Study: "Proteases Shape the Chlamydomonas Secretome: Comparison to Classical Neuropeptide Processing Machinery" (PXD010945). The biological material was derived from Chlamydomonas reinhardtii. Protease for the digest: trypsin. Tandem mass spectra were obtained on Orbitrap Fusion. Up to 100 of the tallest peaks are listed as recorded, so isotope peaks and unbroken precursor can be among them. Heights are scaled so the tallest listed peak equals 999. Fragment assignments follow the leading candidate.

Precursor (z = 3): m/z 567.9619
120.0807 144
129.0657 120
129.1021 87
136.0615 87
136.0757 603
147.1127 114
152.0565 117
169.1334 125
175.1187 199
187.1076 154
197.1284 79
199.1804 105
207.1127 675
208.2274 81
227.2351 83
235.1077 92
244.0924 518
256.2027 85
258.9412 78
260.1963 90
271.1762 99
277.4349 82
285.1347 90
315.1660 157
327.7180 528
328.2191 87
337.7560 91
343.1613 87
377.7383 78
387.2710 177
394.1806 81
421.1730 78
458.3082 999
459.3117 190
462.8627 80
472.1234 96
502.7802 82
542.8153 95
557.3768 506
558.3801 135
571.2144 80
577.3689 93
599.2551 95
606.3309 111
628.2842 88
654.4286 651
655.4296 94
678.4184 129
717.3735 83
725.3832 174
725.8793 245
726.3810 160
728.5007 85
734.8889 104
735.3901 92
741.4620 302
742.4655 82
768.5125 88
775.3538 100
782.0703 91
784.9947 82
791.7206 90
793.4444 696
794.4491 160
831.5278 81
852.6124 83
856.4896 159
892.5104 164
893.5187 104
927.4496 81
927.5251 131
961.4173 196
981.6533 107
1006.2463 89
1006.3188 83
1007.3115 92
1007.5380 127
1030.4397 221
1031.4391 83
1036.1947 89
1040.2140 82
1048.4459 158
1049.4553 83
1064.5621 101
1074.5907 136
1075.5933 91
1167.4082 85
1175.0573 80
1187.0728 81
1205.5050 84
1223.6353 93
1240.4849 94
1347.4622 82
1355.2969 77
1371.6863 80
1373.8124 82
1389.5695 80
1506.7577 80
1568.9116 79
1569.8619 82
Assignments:
175.1187,y1 +R
387.2710,y3 +VL
458.3082,y4 +A
557.3768,y5 +V
654.4286,y6 +P
327.7180,y6^2
741.4620,y7 +S
856.4896,y8 +D
927.5251,y9 +A
1074.5907,y10 +F
606.3309,y11^2 +H
235.1077,b2 +AY
628.2842,b5 +QQH
775.3538,b6 +F
961.4173,b8 +AD
1048.4459,b9 +S
271.1762,y2-NH3
725.3832,y13-H2O^2
725.8793,y13-NH3^2
1030.4397,b9-H2O
207.1127,a2
169.1334,int PV-CO
197.1284,int PV
285.1347,int HF
394.1806,int QQH
421.1730,int FADS
120.0807,imm F
136.0757,imm Y
328.2191,y6^2 M+1
459.3117,y4 M+1
558.3801,y5 M+1
655.4296,y6 M+1
726.3810,y13-NH3^2 M+1
742.4655,y7 M+1
1031.4391,b9-H2O M+1
1049.4553,b9 M+1
1075.5933,y10 M+1
Top candidate: AYQQHFADSPVAVLR (confidence 0.99)
Mods: none
Formula: C77H116N22O22
Calculated monoisotopic mass: 1700.8635 Da
Mass error: +0.2 ppm
Intensity explained: 54%
Cleavages seen: 11 of 14
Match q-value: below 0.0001
Species: Chlamydomonas reinhardtii
Observed mass: 1700.864 Da
Stretches of unproven order: A1-Y2, V13-L14